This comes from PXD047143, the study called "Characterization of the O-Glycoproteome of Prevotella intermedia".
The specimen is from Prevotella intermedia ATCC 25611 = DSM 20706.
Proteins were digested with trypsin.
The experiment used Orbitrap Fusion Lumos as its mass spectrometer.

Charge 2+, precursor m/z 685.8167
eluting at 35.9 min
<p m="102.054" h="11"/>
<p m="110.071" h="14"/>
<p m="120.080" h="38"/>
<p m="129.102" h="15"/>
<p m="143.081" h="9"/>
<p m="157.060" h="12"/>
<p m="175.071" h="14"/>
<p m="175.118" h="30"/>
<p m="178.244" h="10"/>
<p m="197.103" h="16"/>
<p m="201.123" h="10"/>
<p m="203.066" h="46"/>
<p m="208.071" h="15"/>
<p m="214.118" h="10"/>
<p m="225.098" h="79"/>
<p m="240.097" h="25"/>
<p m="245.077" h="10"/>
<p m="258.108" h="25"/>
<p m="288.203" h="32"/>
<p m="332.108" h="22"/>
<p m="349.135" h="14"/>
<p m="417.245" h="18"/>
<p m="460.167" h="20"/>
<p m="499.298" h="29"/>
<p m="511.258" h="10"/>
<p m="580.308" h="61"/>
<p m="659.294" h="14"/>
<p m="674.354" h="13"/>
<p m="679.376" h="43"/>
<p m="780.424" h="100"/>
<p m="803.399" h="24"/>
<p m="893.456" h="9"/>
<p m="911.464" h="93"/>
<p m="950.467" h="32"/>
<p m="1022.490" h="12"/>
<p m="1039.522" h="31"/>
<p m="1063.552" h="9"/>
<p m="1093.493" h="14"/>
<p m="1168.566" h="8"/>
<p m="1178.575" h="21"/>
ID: SDEQMTVYEIR - very strong, 99%
PTMs: none
Chemical formula: C57H91N15O22S
Monoisotopic mass: 1369.6184 Da
Intensity explained: 62%
Cleavages seen: 9 of 10
Observed mass: 1369.619 Da
Ion assignments:
<p m="102.054" h="11"/> [imm(E)]
<p m="110.071" h="14"/> [unassigned]
<p m="120.080" h="38"/> [unassigned]
<p m="129.102" h="15"/> [unassigned]
<p m="143.081" h="9"/> [unassigned]
<p m="157.060" h="12"/> [unassigned]
<p m="175.071" h="14"/> [a2]
<p m="175.118" h="30"/> [y1]
<p m="178.244" h="10"/> [unassigned]
<p m="197.103" h="16"/> [unassigned]
<p m="201.123" h="10"/> [TV internal]
<p m="203.066" h="46"/> [b2]
<p m="208.071" h="15"/> [unassigned]
<p m="214.118" h="10"/> [unassigned]
<p m="225.098" h="79"/> [unassigned]
<p m="240.097" h="25"/> [EQ-H2O internal]
<p m="245.077" h="10"/> [DE internal]
<p m="258.108" h="25"/> [EQ internal]
<p m="288.203" h="32"/> [y2]
<p m="332.108" h="22"/> [b3]
<p m="349.135" h="14"/> [unassigned]
<p m="417.245" h="18"/> [y3]
<p m="460.167" h="20"/> [b4]
<p m="499.298" h="29"/> [unassigned]
<p m="511.258" h="10"/> [y8-H2O^2]
<p m="580.308" h="61"/> [y4]
<p m="659.294" h="14"/> [unassigned]
<p m="674.354" h="13"/> [unassigned]
<p m="679.376" h="43"/> [y5]
<p m="780.424" h="100"/> [y6]
<p m="803.399" h="24"/> [unassigned]
<p m="893.456" h="9"/> [y7-H2O]
<p m="911.464" h="93"/> [y7]
<p m="950.467" h="32"/> [unassigned]
<p m="1022.490" h="12"/> [y8-NH3]
<p m="1039.522" h="31"/> [y8]
<p m="1063.552" h="9"/> [unassigned]
<p m="1093.493" h="14"/> [unassigned]
<p m="1168.566" h="8"/> [y9]
<p m="1178.575" h="21"/> [unassigned]
Probably mixed in: SHPLDAEHTSNGAFVDLFEENQKR (4+), giving b2 (225.10) | y5 (674.35) | y6 (803.40) | y7 (950.47) | y8 (1063.55) | y9 (1178.58)